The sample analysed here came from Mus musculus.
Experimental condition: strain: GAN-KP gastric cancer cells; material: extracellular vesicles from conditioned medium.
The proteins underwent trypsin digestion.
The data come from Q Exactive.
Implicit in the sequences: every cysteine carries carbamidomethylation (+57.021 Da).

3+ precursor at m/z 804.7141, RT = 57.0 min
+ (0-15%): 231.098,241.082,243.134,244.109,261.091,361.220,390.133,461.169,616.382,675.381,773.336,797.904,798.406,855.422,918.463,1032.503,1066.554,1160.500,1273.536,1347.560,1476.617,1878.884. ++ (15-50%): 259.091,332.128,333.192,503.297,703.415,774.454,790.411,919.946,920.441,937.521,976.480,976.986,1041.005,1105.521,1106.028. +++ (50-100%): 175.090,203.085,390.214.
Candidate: AMEELEDREGWEYASLIGWK, almost certain
Molecular formula: C108H158N26O35S | Bond coverage: 15 of 19 | Protein match: Myoferlin (Myof, Q69ZN7) | Position in protein: 1028-1047 | Stretches of unproven order: A1-M2, R8-G10, W19-K20
Annotated peaks: 175.090 -> a2 | 203.085 -> b2 | 231.098 -> int(EE-CO) | 241.082 -> int(EE-H2O) | 243.134 -> int(EL) | 244.109 -> int(GW) | 259.091 -> int(EE) | 261.091 -> int(ME) | 332.128 -> b3 | 333.192 -> y2 | 390.133 -> int(MEE) | 390.214 -> y3 | 461.169 -> b4 | 503.297 -> y4 | 616.382 -> y5 | 703.415 -> y6 | 774.454 -> y7 | 797.904 -> y13^2+ | 798.406 -> y13^2+ isotope | 855.422 -> y14^2+ | 919.946 -> y15^2+ | 920.441 -> y15^2+ isotope | 937.521 -> y8 | 976.480 -> y16^2+ | 976.986 -> y16^2+ isotope | 1032.503 -> y17-NH3^2+ | 1041.005 -> y17^2+ | 1066.554 -> y9 | 1105.521 -> y18^2+ | 1106.028 -> y18^2+ isotope | 1160.500 -> b10